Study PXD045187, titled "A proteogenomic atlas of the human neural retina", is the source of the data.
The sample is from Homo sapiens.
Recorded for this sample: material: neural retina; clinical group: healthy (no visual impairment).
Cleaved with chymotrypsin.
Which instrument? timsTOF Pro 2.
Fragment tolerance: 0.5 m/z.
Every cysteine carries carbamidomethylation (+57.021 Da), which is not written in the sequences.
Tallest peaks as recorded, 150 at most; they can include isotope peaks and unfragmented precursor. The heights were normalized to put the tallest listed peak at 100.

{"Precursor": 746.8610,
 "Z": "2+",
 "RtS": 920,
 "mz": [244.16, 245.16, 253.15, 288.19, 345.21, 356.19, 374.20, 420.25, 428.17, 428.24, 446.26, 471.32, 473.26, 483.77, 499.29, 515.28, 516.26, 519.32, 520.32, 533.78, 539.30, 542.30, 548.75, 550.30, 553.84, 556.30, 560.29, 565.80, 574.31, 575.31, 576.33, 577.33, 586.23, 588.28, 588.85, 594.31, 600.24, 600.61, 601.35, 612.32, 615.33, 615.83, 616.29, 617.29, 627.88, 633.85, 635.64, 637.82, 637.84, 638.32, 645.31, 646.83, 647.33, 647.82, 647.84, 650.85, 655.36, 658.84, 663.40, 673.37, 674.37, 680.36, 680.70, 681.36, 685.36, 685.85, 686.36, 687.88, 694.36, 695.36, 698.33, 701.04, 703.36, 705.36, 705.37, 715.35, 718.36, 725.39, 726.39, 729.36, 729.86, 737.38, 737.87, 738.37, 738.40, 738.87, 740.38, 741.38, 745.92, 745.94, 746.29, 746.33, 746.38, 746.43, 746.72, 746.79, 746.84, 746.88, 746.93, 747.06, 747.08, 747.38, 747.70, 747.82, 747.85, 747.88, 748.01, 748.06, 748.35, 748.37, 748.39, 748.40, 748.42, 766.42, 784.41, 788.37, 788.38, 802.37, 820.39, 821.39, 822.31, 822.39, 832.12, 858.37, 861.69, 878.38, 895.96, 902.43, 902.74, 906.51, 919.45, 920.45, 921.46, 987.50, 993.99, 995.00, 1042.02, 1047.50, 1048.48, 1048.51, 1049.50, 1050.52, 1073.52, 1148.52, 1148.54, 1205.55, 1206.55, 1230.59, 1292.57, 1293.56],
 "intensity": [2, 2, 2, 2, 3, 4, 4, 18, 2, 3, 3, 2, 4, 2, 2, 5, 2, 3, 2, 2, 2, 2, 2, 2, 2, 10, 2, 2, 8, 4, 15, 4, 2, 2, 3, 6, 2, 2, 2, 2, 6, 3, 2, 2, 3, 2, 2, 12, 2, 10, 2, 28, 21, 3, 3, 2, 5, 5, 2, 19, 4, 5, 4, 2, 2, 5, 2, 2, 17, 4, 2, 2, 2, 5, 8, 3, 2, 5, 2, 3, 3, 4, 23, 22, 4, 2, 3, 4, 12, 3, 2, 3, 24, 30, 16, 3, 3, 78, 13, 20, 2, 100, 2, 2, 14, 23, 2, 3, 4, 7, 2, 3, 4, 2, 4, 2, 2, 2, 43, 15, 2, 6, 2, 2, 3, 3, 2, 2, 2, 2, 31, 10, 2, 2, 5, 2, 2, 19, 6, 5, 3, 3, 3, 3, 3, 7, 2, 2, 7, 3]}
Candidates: {"SLSGTQVDEGVRSAS": "99%"}
Molecular formula: C59H101N19O26
Theoretical neutral mass: 1491.7165 Da
Intensity explained: 33%
Backbone bonds with an ion: 12 of 14
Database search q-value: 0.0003
Taxon: Homo sapiens
Precursor neutral mass: 1491.707 Da
Termini: one end was not made by the enzyme
Order taken from the database: S1-L2, A14-S15
Peak annotations: [(420.25, "y4"), (519.32, "y5 +V"), (576.33, "y6 +G"), (705.37, "y7 +E"), (820.39, "y8 +D"), (919.45, "y9 +V"), (1047.50, "y10 +Q"), (1148.54, "y11 +T"), (1205.55, "y12 +G"), (1292.57, "y13 +S"), (646.83, "y13 2+"), (288.19, "b3 +SLS"), (345.21, "b4 +G"), (446.26, "b5 +T"), (574.31, "b6 +Q"), (673.37, "b7 +V"), (788.38, "b8 +D"), (1073.52, "b11 +EGV"), (615.33, "b12 2+ +R"), (658.84, "b13 2+ +S"), (802.37, "y8-H2O"), (902.43, "y9-NH3"), (428.24, "b5-H2O"), (556.30, "b6-H2O"), (655.36, "b7-H2O"), (694.36, "b14 2+ or y14-H2O 2+"), (737.87, "parent-H2O 2+"), (577.33, "y6 13C"), (674.37, "b7 13C"), (821.39, "y8 13C"), (920.45, "y9 13C"), (1048.48, "y10 13C"), (1206.55, "y12 13C"), (1293.56, "y13 13C")]